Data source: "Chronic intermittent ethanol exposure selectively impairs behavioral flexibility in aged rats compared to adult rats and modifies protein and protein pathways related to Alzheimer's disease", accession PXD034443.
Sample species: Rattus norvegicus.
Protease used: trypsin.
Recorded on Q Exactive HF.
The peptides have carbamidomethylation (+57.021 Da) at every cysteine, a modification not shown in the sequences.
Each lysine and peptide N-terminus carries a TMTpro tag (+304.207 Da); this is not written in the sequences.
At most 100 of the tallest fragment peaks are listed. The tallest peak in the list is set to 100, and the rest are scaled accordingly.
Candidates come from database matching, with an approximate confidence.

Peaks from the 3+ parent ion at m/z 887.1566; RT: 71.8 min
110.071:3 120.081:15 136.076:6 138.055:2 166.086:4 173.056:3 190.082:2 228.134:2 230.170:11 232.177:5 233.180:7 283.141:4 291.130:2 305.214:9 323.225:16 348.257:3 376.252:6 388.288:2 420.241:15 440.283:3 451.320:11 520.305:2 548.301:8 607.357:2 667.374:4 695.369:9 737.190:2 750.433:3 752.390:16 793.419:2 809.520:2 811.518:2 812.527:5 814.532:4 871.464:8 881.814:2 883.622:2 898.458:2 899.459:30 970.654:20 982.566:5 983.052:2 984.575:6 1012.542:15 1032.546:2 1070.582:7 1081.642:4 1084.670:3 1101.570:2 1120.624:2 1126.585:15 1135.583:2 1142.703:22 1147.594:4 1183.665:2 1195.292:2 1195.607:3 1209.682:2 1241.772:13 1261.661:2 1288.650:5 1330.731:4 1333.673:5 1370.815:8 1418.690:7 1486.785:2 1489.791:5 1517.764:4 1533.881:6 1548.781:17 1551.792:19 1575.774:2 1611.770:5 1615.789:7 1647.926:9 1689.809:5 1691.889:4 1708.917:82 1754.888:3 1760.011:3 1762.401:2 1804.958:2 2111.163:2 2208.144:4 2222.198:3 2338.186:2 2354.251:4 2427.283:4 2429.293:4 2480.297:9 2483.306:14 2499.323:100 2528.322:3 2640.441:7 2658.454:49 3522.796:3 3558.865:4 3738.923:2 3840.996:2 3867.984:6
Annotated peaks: 451.320 y1, 883.622 y2, 970.654 y3, 1142.703 y5, 1241.772 y6, 1370.815 y7, 1533.881 y8, 1647.926 y9, 983.052 y12 2+, 1120.624 y14 2+, 420.241 b1, 548.301 b2, 695.369 b3, 752.390 b4, 899.459 b5, 1012.542 b6, 1126.585 b7, 1418.690 b9, 1517.764 b10, 1689.809 b12, 2222.198 y14-H2O, 520.305 a2, 667.374 a3, 871.464 a5, 120.081 imm F, 136.076 imm Y, 305.214 intact tag
Peptide call: DQFGFINYEVGDSKK
Est. probability: 0.99
PTMs: only the fixed ones; Molecular formula: C103[13C]21H190N22[15N]6O35; Monoisotopic mass: 2658.4475 Da; Matched intensity: 33%; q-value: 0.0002